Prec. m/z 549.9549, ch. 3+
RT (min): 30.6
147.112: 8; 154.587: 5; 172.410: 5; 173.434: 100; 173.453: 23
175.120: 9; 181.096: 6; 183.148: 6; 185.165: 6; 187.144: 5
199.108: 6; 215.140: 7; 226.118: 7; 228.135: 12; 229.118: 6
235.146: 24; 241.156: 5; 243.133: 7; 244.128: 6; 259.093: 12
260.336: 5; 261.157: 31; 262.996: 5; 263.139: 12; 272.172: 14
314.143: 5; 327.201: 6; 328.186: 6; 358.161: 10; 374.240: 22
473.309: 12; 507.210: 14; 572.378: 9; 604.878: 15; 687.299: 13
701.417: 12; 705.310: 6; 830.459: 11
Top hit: YVEDPTLEEVVINK (almost certain)
Mods: none | Molecular formula: C74H118N16O26 | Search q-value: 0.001 | Protein: Lon protease (lon, Q180E4) | Residues: 566-579 | Organism: Clostridioides difficile | Observed mass: 1646.843 Da | Order not shown by the fragments: Y1-V2, E3-D4, P5-T6
Peaks accounted for:
y1+: 147.112
y2+: 261.157
y3+: 374.240
y4+: 473.309
y5+: 572.378
y6+: 701.417
y7+: 830.459
b2+: 263.139
b4+: 507.210
b6+: 705.310
y2-NH3+: 244.128
b6-H2O+: 687.299
a2+: 235.146
VIN internal: 327.201
EVV internal: 328.186
EEV internal: 358.161

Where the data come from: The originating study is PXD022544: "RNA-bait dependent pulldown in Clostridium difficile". This sample is of Clostridioides difficile 630 origin. Experimental condition: strain: 630; material: cell lysate; extract: RNA-bait pull-down eluate (streptavidin beads). The sample was digested using trypsin. The instrument in this experiment was Orbitrap Fusion; ions were fragmented by HCD.